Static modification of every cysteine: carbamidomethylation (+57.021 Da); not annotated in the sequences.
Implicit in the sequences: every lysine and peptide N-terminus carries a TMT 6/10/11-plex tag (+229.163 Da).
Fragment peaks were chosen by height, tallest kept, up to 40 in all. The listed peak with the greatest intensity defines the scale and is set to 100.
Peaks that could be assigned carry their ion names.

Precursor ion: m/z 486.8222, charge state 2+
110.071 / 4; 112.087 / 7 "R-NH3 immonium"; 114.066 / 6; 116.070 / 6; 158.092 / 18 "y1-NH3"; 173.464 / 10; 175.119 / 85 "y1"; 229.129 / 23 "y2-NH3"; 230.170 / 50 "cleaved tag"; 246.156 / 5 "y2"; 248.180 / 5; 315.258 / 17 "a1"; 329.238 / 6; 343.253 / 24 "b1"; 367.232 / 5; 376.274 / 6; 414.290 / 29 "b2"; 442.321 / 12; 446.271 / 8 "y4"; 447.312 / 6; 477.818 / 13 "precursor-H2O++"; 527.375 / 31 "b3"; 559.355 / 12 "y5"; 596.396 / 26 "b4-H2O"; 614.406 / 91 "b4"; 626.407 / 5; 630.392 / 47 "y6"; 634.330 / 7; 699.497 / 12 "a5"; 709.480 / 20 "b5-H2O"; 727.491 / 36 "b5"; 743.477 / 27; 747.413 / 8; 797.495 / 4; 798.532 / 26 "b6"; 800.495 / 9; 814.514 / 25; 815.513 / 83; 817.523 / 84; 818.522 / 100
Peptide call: LAISIAR [90%] / IAISLAR [10%]
Modifications: only the fixed ones
Chemical formula: C41[13C]4H82N11[15N]O11
Precursor error: -3.3 ppm
Intensity explained: 58%
Backbone bonds with an ion: 6 of 6
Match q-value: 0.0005
Precursor neutral mass: 971.630 Da
Residues whose order the peaks leave open: none

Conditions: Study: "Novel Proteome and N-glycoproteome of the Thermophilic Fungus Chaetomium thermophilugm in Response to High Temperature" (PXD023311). This one is from Thermochaetoides thermophila. Sample conditions: strain: CGMCC 3.17990; material: mycelium; medium: CCM medium; time: 3 days growth; temperature: 30, 50 and 55 °C mixed in one TMT set; fraction: 18. The digest was prepared with trypsin. The mass spectrometer used was Q Exactive Plus, with HCD as the fragmentation method.